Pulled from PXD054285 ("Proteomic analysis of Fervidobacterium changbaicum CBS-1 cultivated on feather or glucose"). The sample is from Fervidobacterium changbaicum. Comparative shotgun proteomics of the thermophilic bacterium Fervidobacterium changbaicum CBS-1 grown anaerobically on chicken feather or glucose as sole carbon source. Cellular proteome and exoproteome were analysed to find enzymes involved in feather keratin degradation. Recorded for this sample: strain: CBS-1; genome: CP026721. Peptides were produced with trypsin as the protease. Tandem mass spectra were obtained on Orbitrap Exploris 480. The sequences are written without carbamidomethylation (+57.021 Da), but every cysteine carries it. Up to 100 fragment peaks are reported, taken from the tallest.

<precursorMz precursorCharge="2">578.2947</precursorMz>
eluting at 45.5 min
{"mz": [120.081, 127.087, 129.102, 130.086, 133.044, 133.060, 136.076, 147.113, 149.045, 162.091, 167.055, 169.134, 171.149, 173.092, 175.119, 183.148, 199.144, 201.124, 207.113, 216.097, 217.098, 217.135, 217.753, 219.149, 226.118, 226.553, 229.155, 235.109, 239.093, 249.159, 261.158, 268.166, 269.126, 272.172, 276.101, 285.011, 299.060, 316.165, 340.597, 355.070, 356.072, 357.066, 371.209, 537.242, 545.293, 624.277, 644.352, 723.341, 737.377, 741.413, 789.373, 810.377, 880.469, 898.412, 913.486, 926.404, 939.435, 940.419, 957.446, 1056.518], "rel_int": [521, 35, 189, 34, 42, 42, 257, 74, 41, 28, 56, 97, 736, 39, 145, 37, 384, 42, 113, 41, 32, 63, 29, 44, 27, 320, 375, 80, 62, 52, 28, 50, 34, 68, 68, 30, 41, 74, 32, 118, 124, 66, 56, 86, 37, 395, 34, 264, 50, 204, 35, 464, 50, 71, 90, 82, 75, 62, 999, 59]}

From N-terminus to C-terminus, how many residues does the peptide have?
10 residues in total.

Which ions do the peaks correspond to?
imm. F 120.081, imm. C(cam) 133.044, a2 171.149, y1 175.119, b2 199.144, internal FS-CO 207.113, internal FS-H2O 217.098, internal FS 235.109, y4 537.242, y5 624.277, y6 723.341, y7 810.377, y8-H2O 939.435, y8-NH3 940.419, y8 957.446, y9 1056.518

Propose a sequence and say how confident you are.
{"VVFSVSCTTR": "99%"}

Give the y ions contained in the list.
y1, y4, y5, y6, y7, y8 and y9.

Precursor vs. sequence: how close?
Since the calculated m/z is 578.2950, the error works out to -0.5 ppm.

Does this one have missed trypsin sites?
No.